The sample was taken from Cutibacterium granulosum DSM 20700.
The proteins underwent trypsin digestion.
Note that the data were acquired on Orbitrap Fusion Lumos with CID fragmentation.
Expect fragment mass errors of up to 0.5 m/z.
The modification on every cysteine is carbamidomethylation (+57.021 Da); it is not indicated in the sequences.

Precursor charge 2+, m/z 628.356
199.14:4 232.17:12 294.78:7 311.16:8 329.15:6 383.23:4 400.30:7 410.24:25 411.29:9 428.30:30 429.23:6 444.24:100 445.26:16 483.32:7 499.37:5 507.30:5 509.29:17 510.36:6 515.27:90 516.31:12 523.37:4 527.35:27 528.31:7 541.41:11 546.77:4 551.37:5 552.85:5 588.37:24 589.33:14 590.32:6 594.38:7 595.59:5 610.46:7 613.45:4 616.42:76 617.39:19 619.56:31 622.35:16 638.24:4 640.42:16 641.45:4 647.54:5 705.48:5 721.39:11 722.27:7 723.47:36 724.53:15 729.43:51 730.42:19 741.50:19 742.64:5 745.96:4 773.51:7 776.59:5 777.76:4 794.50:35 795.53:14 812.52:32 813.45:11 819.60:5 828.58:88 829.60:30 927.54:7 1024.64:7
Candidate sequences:
1) VGATVVLTAPDGR | 99%
Formula: C54H94N16O18 | Explained intensity: 83% | Backbone bonds with an ion: 7 of 12 | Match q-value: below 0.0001 | Protein: Alpha-1,4-glucan:maltose-1-phosphate maltosyltransferase (glgE, U1GMR6) | Measured neutral mass: 1254.697 Da
Identified fragments: 444.24 -> y4; 515.27 -> y5; 828.58 -> y8; 616.42 -> y6; 729.43 -> y7; 723.47 -> b8-H2O; 794.50 -> b9-H2O; 812.52 -> b9; 619.56 -> p-H2O^2+; 829.60 -> y8 isotope; 428.30 -> b5; 527.35 -> b6; 410.24 -> b5-H2O; 741.50 -> b8; 730.42 -> y7 isotope; 617.39 -> y6 isotope; 509.29 -> b6-H2O; 622.35 -> b7-H2O; 445.26 -> y4 isotope; 640.42 -> b7; 724.53 -> b8-H2O isotope; 795.53 -> b9-H2O isotope; 232.17 -> y2; 516.31 -> y5 isotope; 813.45 -> b9 isotope; 411.29 -> b5-H2O isotope; 311.16 -> b4-H2O; 927.54 -> y9; 528.31 -> b6 isotope; 400.30 -> a5; 1024.64 -> b11; 429.23 -> b5 isotope; 510.36 -> b6-H2O isotope; 742.64 -> b8 isotope; 499.37 -> a6; 641.45 -> b7 isotope